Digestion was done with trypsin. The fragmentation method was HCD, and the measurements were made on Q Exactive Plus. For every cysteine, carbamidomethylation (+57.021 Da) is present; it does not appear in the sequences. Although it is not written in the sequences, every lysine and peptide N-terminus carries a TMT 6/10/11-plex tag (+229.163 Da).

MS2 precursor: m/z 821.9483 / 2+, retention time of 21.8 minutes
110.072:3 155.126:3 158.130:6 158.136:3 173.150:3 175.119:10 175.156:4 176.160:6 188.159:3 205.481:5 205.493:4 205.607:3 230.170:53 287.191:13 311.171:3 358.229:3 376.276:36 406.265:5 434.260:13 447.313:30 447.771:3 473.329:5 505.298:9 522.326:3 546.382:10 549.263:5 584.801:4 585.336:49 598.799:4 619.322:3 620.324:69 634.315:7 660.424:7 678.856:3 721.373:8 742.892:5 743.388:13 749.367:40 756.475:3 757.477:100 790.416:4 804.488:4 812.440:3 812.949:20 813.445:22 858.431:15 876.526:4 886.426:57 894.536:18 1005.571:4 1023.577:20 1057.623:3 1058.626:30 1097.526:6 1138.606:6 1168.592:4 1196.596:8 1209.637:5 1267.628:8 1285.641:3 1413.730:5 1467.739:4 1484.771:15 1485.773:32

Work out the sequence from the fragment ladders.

The precursor has m/z 821.9483 and charge 2+, which gives a neutral mass of 1641.882 Da.

The y ladder begins at 19.018 (water plus a proton) and is read from the C-terminus:
y1 376.276: +357.258 = K(+229.16)
y2 447.313: +71.037 = A
y3 546.382: +99.069 = V
y4 660.424: +114.042 = N
y5 757.477: +97.053 = P
y6 894.536: +137.059 = H
y7 1023.577: +129.041 = E
y8 1138.606: +115.029 = D
y9 1209.637: +71.031 = A
MH+ exceeds the last y ion by 433.25, corresponding to a gap that fits F + G, after taking off the terminal +229.16 (order open)

Starting from a proton (1.007), the b series reads from the N-terminus:
b1 287.191: +286.184 = G with the terminal +229.16
b2 434.260: +147.069 = F
b3 505.298: +71.038 = A
b4 620.324: +115.026 = D
b5 749.367: +129.043 = E
b6 886.426: +137.059 = H
b8 1097.526: +211.100 = a gap that fits N + P (order open)
b9 1196.596: +99.070 = V
b10 1267.628: +71.032 = A
From the end of the b ladder to the whole peptide (MH+, less water): 357.25 = K(+229.16)

Sequence matched: GFADEHPNVAK (theoretical mass 1641.888 Da).

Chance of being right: 90%
Assignments: 110.072 = immonium H, 230.170 = tag ion, 287.191 = b1, 311.171 = int(PNV), 376.276 = y1, 406.265 = a2, 434.260 = b2, 447.313 = y2, 447.771 = y6²⁺, 505.298 = b3, 546.382 = y3, 549.263 = b8²⁺, 598.799 = b9²⁺, 620.324 = b4, 634.315 = b10²⁺, 660.424 = y4, 678.856 = y10²⁺, 721.373 = a5, 749.367 = b5, 757.477 = y5, 812.949 = precursor-H2O²⁺, 813.445 = precursor-NH3²⁺, 858.431 = a6, 886.426 = b6, 894.536 = y6, 1005.571 = y7-H2O, 1023.577 = y7, 1097.526 = b8, 1138.606 = y8, 1168.592 = a9, 1196.596 = b9, 1209.637 = y9, 1267.628 = b10